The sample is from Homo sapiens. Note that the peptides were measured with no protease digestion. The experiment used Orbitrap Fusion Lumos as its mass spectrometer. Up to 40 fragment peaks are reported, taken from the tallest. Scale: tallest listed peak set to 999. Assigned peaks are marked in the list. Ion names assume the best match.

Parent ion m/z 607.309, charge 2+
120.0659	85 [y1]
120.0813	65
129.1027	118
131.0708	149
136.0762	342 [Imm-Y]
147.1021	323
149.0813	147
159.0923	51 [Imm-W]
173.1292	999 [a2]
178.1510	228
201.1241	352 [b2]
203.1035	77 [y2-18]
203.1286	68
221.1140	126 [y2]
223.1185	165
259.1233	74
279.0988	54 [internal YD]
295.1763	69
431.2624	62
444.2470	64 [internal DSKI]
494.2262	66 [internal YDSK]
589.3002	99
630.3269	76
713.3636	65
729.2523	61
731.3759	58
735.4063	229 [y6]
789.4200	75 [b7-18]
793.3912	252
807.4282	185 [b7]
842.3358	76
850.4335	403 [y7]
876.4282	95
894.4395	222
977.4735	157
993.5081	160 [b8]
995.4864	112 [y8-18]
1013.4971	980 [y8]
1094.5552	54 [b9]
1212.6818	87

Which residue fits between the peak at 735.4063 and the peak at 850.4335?
A difference of 115.0272 is observed; it matches aspartate (D), residue mass 115.0269.

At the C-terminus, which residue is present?
Threonine (T).

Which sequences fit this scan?
SLYDSKIWTT (confident)